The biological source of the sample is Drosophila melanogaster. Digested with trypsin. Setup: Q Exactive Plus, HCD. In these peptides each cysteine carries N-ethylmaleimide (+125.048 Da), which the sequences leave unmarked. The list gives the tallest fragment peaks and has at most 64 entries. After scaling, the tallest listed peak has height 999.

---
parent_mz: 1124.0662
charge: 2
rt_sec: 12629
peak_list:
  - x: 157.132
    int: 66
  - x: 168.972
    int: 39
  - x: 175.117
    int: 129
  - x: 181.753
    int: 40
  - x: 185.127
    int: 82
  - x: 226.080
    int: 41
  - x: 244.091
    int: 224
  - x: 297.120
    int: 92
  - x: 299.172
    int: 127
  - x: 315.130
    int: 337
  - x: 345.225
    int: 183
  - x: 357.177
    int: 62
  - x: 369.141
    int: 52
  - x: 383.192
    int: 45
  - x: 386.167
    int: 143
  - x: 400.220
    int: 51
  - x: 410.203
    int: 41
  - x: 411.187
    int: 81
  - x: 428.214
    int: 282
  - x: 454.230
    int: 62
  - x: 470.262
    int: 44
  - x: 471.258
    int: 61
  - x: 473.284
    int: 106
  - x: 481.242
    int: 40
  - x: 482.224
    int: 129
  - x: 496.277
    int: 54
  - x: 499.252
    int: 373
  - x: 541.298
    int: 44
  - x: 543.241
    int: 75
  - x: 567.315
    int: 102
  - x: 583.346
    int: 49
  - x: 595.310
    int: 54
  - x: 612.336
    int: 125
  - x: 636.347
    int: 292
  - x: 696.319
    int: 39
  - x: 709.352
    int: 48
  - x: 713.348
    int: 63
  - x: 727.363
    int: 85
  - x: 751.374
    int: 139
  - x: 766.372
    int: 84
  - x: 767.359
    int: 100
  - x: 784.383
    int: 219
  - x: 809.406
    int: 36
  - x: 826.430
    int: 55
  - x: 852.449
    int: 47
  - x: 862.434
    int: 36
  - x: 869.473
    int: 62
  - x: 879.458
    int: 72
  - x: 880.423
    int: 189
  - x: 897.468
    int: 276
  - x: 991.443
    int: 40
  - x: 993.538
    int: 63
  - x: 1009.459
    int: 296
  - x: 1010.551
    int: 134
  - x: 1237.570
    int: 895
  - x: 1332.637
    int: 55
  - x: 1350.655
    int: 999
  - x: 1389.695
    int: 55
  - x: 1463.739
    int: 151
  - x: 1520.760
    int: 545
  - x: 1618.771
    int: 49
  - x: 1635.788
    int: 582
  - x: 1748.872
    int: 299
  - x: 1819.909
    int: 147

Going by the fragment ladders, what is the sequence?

For the precursor at m/z 1124.0662 in charge state 2+, the neutral mass is 2246.118 Da.

Take water plus a proton (19.018) as the start and read the y series from the C-terminus:
y1 175.117: +156.099 = R
y3 345.225: +170.108 = tentatively A + V, or G + L/I, order unknown
y4 473.284: +128.059 = Q
y5 636.347: +163.063 = Y
y6 751.374: +115.027 = D
y7 880.423: +129.049 = E
y8 1009.459: +129.036 = E
y10 1237.570: +228.111 = tentatively D + L/I, or E + V, or M + P, order unknown
y11 1350.655: +113.085 = L/I
y12 1463.739: +113.084 = L/I
y13 1520.760: +57.021 = G
y14 1635.788: +115.028 = possibly D
y15 1748.872: +113.084 = L/I
y16 1819.909: +71.037 = A
Remaining mass between the last y ion and MH+: 427.22 = unidentified residues

b-ion ladder, read starting at the N-terminus, from a single proton (1.007):
b2 185.127: +184.120 = tentatively A + L/I, order unknown
b3 299.172: +114.045 = N
b4 428.214: +129.042 = E
b5 499.252: +71.038 = A
b6 612.336: +113.084 = L/I
b7 727.363: +115.027 = possibly D
b8 784.383: +57.020 = G
b9 897.468: +113.085 = L/I
b10 1010.551: +113.083 = L/I

Sequence with mass gaps: [184.120 Da]NEAL[115.027 Da]GLL[228.111 Da]EEDYQ[170.108 Da]R. L = Leu or Ile.

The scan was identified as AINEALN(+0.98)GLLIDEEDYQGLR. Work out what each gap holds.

AI weighs 184.121, for the gap of 184.120.
N(+0.98) weighs 115.027, for the gap of 115.027.
ID weighs 228.111, for the gap of 228.111.
GL weighs 170.106, for the gap of 170.108.
Whole peptide: calculated 2246.107 Da, measured 2246.118.

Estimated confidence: 90%
Matched peaks:
| m/z | ion |
|---|---|
| 1350.655 | y(11) |
| 1237.570 | y(10) |
| 1635.788 | y(14) |
| 1520.760 | y(13) |
| 499.252 | b(5) |
| 315.130 | NEA internal |
| 1748.872 | y(15) |
| 1009.459 | y(8) |
| 636.347 | y(5) |
| 428.214 | b(4) |
| 897.468 | b(9) |
| 244.091 | NE internal |
| 784.383 | b(8) |
| 880.423 | y(7) |
| 345.225 | y(3) |
| 1463.739 | y(12) |
| 1819.909 | y(16) |
| 751.374 | y(6) |
| 1010.551 | b(10) |
| 175.117 | y(1) |
| 482.224 | b(5)-NH3 |
| 299.172 | b(3) |
| 612.336 | b(6) |
| 473.284 | y(4) |
| 767.359 | b(8)-NH3 |
| 297.120 | NEA-H2O internal |
| 727.363 | b(7) |
| 766.372 | b(8)-H2O |
| 185.127 | b(2) |
| 411.187 | b(4)-NH3 |
| 879.458 | b(9)-H2O |
| 157.132 | a(2) |
| 357.177 | INE internal |
| 869.473 | a(9) |
| 471.258 | a(5) |
| 1332.637 | y(11)-H2O |
| 595.310 | b(6)-NH3 |
| 400.220 | a(4) |
| 1618.771 | y(14)-NH3 |
| 709.352 | b(7)-H2O |
| 410.203 | b(4)-H2O |
| 226.080 | NE-H2O internal |
| 481.242 | b(5)-H2O |
| 991.443 | y(8)-H2O |